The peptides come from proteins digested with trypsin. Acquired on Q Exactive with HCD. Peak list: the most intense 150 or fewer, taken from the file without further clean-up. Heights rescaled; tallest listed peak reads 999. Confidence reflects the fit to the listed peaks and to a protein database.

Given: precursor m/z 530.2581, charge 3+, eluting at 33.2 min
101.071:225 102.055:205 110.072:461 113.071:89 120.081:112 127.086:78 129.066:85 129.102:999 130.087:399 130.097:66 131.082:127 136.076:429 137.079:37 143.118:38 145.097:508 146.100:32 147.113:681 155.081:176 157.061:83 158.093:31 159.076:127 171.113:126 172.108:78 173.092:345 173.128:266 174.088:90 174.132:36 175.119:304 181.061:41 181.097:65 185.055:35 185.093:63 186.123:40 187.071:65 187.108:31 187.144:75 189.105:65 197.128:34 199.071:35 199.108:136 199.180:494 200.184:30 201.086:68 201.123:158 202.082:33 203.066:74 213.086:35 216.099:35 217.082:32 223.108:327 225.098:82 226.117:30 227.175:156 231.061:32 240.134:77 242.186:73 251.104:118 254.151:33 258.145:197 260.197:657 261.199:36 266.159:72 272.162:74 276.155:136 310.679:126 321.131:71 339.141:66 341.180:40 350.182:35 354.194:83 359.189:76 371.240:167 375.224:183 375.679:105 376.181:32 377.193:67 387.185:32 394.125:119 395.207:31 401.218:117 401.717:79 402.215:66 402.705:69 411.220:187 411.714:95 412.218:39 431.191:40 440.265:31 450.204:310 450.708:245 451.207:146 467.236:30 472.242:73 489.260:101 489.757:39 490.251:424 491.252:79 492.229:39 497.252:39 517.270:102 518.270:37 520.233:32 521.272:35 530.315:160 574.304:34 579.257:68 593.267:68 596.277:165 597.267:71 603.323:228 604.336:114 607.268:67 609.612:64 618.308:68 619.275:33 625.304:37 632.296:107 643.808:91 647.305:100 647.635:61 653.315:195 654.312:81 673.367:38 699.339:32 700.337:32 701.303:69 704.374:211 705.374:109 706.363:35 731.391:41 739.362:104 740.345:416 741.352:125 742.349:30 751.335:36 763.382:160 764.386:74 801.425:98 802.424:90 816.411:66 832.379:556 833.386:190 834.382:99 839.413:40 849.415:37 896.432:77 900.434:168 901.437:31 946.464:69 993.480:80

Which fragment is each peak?
147.113 (y_1 +K) | 260.197 (y_2 +L) | 375.224 (y_3 +D) | 490.251 (y_4 +N(deam)) | 653.315 (y_5 +Y) | 740.345 (y_6 +S) | 839.413 (y_7 +V) | 896.432 (y_8 +G) | 993.480 (y_9 +P) | 497.252 (y_9^2+) | 202.082 (b_2 +NS) | 339.141 (b_3 +H) | 467.236 (b_4 +K) | 596.277 (b_5 +E) | 375.679 (b_7^2+ +PG) | 849.415 (b_8 +V) | 129.102 (y_1-H2O) | 130.087 (y_1-NH3) | 242.186 (y_2-H2O) | 472.242 (y_4-H2O) | 185.055 (b_2-NH3) | 321.131 (b_3-H2O) | 450.204 (b_4-NH3) | 579.257 (b_5-NH3) | 174.088 (a_2) | 254.151 (internal PGV) | 341.180 (internal PGVS) | 394.125 (internal YN(deam)D) | 412.218 (internal KEPG) | 619.275 (internal PGVSYN(deam)) | 102.055 (imm(E)) | 110.072 (imm(H)) | 136.076 (imm(Y)) | 137.079 (imm(Y) isotope) | 261.199 (y_2 isotope) | 376.181 (b_7^2+ isotope) | 451.207 (b_4-NH3 isotope) | 491.252 (y_4 isotope) | 741.352 (y_6 isotope) | 742.349 (y_6 2nd isotope)

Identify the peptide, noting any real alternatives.
NSHKEPGVSYN(deam)DLK
Confidence in the match: 99%

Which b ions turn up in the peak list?
b2, b3, b4, b5, b7 and b8.

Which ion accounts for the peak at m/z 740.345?
m/z: 740.345 | Ion: y_6 | Description: the last 6 residues (SYNDLK), charge 1+

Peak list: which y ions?
y1, y2, y3, y4, y5, y6, y7, y8 and y9.